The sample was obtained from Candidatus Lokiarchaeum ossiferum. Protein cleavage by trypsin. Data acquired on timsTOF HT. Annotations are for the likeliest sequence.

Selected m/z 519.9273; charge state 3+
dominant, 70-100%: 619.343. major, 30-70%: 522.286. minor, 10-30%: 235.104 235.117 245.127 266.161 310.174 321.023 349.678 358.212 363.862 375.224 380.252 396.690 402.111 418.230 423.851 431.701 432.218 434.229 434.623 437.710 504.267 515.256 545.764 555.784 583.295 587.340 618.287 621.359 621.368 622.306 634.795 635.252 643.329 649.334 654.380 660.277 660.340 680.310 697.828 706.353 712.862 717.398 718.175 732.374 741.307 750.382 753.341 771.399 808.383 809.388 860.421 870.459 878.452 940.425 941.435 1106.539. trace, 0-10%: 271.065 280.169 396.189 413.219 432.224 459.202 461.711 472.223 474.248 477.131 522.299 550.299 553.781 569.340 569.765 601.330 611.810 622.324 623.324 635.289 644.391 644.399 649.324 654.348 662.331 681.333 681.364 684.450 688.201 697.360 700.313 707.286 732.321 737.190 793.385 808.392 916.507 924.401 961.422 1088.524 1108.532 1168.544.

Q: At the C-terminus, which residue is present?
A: Residue: lysine (K).

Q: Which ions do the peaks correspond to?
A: 310.17 [y5^2] | 358.21 [internal PFI] | 375.22 [y3] | 396.19 [b6-NH3^2] | 434.23 [b3-H2O] | 461.71 [b7-NH3^2] | 522.30 [y4] | 553.78 [y9^2] | 601.33 [y5-H2O] | 619.34 [y5] | 622.31 [y10^2] | 662.33 [b5-H2O] | 697.83 [b11-NH3^2] | 732.32 [internal PMQMPF] | 732.37 [y6-H2O] | 750.38 [y6] | 808.39 [b6] | 860.42 [y7-H2O] | 878.45 [y7] | 1088.52 [y9-H2O] | 1106.54 [y9]

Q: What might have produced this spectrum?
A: {"WKHPMQMPFIDK": 0.99}

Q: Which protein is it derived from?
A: 50S ribosomal protein L5 (NEF87_003555, A0ABY6HV33), residues 13 to 24.

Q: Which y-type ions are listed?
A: y3, y4, y5, y6, y7, y9 and y10.

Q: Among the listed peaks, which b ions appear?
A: b6.